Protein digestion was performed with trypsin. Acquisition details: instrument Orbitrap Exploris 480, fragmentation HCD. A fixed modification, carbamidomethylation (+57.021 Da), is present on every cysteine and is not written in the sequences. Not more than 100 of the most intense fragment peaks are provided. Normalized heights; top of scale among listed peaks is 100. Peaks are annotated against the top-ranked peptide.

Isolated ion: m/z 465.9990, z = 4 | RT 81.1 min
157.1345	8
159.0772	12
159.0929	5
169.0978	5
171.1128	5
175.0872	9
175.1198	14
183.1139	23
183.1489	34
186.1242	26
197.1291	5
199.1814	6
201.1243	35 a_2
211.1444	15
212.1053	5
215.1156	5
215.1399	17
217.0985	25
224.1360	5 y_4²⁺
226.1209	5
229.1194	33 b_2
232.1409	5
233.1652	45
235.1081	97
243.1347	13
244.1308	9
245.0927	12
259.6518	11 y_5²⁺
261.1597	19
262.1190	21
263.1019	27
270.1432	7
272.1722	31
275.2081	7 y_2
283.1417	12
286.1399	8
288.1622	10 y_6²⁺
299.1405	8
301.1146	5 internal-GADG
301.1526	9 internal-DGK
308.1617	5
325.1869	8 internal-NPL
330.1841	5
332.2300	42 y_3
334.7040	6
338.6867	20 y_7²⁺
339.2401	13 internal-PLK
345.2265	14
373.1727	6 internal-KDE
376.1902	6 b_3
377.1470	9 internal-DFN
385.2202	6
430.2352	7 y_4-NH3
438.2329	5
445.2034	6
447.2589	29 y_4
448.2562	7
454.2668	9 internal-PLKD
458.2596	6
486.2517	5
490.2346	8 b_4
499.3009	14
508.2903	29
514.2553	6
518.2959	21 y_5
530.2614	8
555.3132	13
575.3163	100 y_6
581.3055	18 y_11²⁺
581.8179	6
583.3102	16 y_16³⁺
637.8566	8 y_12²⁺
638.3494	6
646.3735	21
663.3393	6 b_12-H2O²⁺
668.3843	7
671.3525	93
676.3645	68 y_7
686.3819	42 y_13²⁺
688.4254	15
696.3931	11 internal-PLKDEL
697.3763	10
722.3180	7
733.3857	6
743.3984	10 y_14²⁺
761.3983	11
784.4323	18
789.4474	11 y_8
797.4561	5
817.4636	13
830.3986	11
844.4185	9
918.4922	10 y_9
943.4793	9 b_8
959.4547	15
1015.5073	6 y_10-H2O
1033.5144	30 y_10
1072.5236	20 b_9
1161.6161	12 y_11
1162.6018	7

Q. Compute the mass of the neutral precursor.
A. The calculation (m/z − 1.00728) × 4 returns 1859.967 Da.

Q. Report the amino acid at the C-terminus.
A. Residue: lysine (K).

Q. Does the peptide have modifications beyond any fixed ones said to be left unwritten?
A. No, none to report.

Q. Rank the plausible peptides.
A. LDFNPLKDELTGADGKK
Confidence: 99%

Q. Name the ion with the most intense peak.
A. m/z 575.3163: y_6, the last 6 residues (GADGKK), charge 1+.

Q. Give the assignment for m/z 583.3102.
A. At m/z 583.3102 the ion is y_16³⁺, which denotes the last 16 residues (DFNPLKDELTGADGKK), charge 3+.

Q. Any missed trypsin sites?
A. Missed cleavage count: 2; located after K7 and K16.

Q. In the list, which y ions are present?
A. y2, y3, y4, y5, y6, y7, y8, y9, y10, y11, y12, y13, y14 and y16.